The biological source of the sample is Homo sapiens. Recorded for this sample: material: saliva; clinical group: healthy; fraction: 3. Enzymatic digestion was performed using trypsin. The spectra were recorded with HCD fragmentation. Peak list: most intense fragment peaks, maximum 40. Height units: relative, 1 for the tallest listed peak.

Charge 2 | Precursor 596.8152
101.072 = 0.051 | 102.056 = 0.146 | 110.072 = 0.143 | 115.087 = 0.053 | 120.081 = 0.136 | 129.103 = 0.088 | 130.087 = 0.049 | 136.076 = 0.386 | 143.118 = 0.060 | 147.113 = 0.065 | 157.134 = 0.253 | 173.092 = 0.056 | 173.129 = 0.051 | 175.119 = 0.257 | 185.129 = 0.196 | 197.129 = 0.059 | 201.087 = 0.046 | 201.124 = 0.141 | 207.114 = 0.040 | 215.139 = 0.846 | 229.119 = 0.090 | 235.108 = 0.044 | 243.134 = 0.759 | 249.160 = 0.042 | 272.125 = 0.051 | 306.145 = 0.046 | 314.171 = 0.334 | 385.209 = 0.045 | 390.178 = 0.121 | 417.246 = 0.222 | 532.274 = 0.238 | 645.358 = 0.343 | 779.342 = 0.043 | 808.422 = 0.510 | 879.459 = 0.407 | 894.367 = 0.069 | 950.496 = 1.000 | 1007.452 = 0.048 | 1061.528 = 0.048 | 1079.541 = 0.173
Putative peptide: LEAAYLDLQ[Deamidated]R
Confidence in the match: confident, 99%
Monoisotopic mass: 1191.6136 Da | Backbone bonds with an ion: 8 of 9 | From protein: Tubulin-specific chaperone A (TBCA, O75347)
What each peak is:
101.072 = 0.051 ? | 102.056 = 0.146 immonium E | 110.072 = 0.143 ? | 115.087 = 0.053 ? | 120.081 = 0.136 ? | 129.103 = 0.088 ? | 130.087 = 0.049 ? | 136.076 = 0.386 immonium Y | 143.118 = 0.060 ? | 147.113 = 0.065 ? | 157.134 = 0.253 ? | 173.092 = 0.056 EA-CO internal | 173.129 = 0.051 ? | 175.119 = 0.257 y1 | 185.129 = 0.196 ? | 197.129 = 0.059 ? | 201.087 = 0.046 EA internal | 201.124 = 0.141 LD-CO internal | 207.114 = 0.040 AY-CO internal | 215.139 = 0.846 a2 | 229.119 = 0.090 LD internal | 235.108 = 0.044 AY internal | 243.134 = 0.759 b2 | 249.160 = 0.042 ? | 272.125 = 0.051 EAA internal | 306.145 = 0.046 AAY internal | 314.171 = 0.334 b3 | 385.209 = 0.045 b4 | 390.178 = 0.121 ? | 417.246 = 0.222 y3 | 532.274 = 0.238 y4 | 645.358 = 0.343 y5 | 779.342 = 0.043 ? | 808.422 = 0.510 y6 | 879.459 = 0.407 y7 | 894.367 = 0.069 ? | 950.496 = 1.000 y8 | 1007.452 = 0.048 ? | 1061.528 = 0.048 y9-H2O | 1079.541 = 0.173 y9